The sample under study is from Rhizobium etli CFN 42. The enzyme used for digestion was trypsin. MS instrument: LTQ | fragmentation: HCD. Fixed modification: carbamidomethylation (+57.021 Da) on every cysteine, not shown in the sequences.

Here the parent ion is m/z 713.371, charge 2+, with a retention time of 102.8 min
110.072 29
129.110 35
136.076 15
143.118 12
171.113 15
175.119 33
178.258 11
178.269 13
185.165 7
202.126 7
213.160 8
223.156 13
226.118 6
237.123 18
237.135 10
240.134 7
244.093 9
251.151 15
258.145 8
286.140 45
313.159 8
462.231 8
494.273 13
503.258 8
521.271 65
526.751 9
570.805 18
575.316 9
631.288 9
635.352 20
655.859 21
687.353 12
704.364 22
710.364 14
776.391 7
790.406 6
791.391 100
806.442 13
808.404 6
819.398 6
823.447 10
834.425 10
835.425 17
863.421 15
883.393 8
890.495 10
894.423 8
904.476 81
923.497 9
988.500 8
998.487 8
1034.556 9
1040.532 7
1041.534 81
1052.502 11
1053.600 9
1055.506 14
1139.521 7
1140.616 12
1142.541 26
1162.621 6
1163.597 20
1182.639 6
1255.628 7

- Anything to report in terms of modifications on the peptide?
  Yes, the following: deamidation on Q8.

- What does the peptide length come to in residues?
  13 amino acid residues.

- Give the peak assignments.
  y1 at 175.119; y4 at 462.231; y5 at 575.316; y6 at 704.364; y7 at 791.391; y8 at 904.476; y9 at 1041.534; y9++ at 521.271; y10++ at 570.805; y12++ at 655.859; b3 at 286.140; b6 at 635.352; a3 at 258.145; int GL-CO at 143.118; int GL at 171.113; int LV-CO at 185.165; int LV at 213.160; int HI-CO at 223.156; int VH at 237.135; int HI at 251.151; Imm-H at 110.072

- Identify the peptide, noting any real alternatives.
  #1 DGLVHISQ[+0.9840]LASER, 99%

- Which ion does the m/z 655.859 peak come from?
  For m/z 655.859, the assignment is y12++: the last 12 residues (GLVHISQLASER), charge 2+.